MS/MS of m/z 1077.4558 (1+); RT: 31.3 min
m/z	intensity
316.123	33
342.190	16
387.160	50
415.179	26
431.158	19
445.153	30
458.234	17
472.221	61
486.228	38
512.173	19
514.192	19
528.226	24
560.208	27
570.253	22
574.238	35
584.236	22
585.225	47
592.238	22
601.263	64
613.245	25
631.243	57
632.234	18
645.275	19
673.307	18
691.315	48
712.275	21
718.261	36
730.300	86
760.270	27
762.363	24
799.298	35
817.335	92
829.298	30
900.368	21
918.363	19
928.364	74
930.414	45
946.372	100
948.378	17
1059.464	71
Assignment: WEAVDESEL (99%)
PTMs: none; Molecular formula: C47H68N10O19; Precursor mass error: -16.4 ppm; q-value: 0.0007; Species: Homo sapiens; Precursor neutral mass: 1076.449 Da
Fragment matches: 592.24: y5 | 691.32: y6 | 762.36: y7 | 316.12: b2 | 387.16: b3 | 486.23: b4 | 601.26: b5 | 730.30: b6 | 817.34: b7 | 946.37: b8 | 574.24: y5-H2O | 673.31: y6-H2O | 712.28: b6-H2O | 799.30: b7-H2O | 928.36: b8-H2O | 458.23: a4 | 1059.46: p-H2O | 415.18: internal EAVD

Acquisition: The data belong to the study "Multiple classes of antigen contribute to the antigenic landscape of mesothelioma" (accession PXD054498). Material from Homo sapiens was analysed. Sample details: material: pleural effusion cells; clinical group: epithelioid malignant pleural mesothelioma; extract: HLA class I peptides (W6/32 immunoprecipitation). Data were acquired on peptides that had not been treated with a protease. Data acquired on Bruker Daltonics timsTOF series.